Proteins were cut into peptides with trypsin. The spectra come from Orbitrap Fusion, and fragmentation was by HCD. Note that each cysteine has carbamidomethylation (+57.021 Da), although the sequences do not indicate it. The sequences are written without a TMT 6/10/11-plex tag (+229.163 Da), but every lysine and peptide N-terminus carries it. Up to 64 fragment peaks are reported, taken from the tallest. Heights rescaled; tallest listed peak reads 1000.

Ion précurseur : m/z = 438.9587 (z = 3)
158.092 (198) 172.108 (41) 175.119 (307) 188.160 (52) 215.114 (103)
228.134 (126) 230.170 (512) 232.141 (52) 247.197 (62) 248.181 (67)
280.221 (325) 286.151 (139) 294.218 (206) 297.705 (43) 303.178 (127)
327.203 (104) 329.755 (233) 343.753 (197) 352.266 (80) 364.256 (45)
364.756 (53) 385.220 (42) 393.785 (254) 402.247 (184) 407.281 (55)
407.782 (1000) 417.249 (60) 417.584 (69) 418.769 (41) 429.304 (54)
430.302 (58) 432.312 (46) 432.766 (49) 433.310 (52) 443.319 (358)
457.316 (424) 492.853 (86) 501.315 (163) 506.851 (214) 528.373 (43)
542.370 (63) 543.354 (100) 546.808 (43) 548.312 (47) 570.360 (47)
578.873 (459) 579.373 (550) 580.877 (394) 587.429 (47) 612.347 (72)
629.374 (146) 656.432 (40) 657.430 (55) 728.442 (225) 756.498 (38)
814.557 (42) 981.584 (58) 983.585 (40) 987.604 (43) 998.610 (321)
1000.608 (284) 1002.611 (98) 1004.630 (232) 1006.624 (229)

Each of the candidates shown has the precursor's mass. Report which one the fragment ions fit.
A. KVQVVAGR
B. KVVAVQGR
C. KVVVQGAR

Answer: A
b and y ions that find a matching peak: 15 for A, 8 for B and 8 for C.

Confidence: 0.99
Peak annotations: y1 175.119; y2 232.141; y3 303.178; y4 402.247; y5 501.315; y6 629.374; y7 728.442; b1 587.429; b1^2 294.218; b2^2 343.753; b3 814.557; b3^2 407.782; b4^2 457.316; b5^2 506.851; b6^2 542.370; y1-17 158.092; y2-17 215.114; y3-17 286.151; y4-17 385.220; y6-17 612.347; internal VAG 228.134; internal VQV 327.203; whole tag 230.170